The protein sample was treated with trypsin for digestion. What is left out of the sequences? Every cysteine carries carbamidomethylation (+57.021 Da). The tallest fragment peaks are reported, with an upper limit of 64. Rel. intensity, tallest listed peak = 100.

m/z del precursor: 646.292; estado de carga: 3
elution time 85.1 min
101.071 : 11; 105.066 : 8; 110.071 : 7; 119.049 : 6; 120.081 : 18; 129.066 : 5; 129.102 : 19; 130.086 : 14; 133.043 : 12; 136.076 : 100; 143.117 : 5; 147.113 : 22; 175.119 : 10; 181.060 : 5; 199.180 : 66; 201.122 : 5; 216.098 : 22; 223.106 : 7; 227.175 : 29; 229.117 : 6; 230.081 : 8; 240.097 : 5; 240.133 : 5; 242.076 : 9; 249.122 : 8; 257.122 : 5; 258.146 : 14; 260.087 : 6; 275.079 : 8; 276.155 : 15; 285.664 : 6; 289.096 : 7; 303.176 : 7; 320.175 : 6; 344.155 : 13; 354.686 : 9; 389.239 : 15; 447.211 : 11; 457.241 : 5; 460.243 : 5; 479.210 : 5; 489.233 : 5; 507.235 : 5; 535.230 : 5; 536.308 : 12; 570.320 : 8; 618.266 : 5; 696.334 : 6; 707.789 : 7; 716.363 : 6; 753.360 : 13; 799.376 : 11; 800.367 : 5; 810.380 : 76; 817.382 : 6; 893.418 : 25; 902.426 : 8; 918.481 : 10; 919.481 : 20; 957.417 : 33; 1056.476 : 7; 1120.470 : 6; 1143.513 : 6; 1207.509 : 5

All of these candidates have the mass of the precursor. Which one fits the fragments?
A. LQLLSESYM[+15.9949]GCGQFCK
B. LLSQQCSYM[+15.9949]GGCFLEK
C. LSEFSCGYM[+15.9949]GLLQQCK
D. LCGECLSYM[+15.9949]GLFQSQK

It is B, LLSQQCSYM[+15.9949]GGCFLEK.

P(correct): 99%
Annotation: 147.11 [y(1)], 276.16 [y(2)], 389.24 [y(3)], 536.31 [y(4)], 696.33 [y(5)], 753.36 [y(6)], 810.38 [y(7)], 957.42 [y(8)], 479.21 [y(8)(2+)], 1120.47 [y(9)], 1207.51 [y(10)], 227.18 [b(2)], 570.32 [b(5)], 817.38 [b(7)], 129.10 [y(1)-H2O], 130.09 [y(1)-NH3], 258.15 [y(2)-H2O], 893.42 [y(8)-CH4SO], 447.21 [y(8)-CH4SO(2+)], 1056.48 [y(9)-CH4SO], 1143.51 [y(10)-CH4SO], 799.38 [b(7)-H2O], 800.37 [b(7)-NH3], 199.18 [a(2)], 201.12 [internal LS], 216.10 [internal SQ], 257.12 [internal QQ], 275.08 [internal GGC], 289.10 [internal QC], 344.16 [internal SQQ], 457.24 [internal LSQQ], 101.07 [imm(Q)], 120.08 [imm(F)], 133.04 [imm(C(cam))], 136.08 [imm(Y)]